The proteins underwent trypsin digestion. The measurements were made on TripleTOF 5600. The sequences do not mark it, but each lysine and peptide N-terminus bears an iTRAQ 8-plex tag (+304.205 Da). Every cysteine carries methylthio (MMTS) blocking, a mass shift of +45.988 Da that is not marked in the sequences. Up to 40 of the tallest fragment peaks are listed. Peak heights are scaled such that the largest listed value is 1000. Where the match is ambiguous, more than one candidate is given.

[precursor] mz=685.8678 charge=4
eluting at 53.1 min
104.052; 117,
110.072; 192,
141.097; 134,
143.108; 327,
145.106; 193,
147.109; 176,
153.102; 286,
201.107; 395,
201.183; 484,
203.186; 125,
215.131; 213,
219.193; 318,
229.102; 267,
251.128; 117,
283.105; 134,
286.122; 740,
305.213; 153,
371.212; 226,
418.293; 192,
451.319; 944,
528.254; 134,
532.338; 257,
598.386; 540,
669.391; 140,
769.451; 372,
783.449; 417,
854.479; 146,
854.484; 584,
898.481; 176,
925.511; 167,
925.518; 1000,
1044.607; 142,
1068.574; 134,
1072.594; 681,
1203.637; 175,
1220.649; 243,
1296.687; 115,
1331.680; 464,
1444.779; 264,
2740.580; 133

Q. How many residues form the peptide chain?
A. It contains 19 residues.

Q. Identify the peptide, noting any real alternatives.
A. LNHNAAFMQIPMGLEGNFK (confidence 0.99)

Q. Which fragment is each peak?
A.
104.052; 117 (immonium M),
110.072; 192 (immonium H),
141.097; 134 (none),
143.108; 327 (none),
145.106; 193 (none),
147.109; 176 (none),
153.102; 286 (none),
201.107; 395 (int PM-CO),
201.183; 484 (none),
203.186; 125 (none),
215.131; 213 (none),
219.193; 318 (none),
229.102; 267 (int PM),
251.128; 117 (none),
283.105; 134 (none),
286.122; 740 (int PMG),
305.213; 153 (intact tag),
371.212; 226 (none),
418.293; 192 (b1),
451.319; 944 (y1),
528.254; 134 (none),
532.338; 257 (b2),
598.386; 540 (y2),
669.391; 140 (b3),
769.451; 372 (y4),
783.449; 417 (b4),
854.479; 146 (b5),
854.484; 584 (none),
898.481; 176 (y5),
925.511; 167 (none),
925.518; 1000 (b6),
1044.607; 142 (none),
1068.574; 134 (none),
1072.594; 681 (b7),
1203.637; 175 (b8),
1220.649; 243 (none),
1296.687; 115 (y9),
1331.680; 464 (b9),
1444.779; 264 (b10),
2740.580; 133 (none)

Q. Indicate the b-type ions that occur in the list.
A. b1, b2, b3, b4, b5, b6, b7, b8, b9 and b10.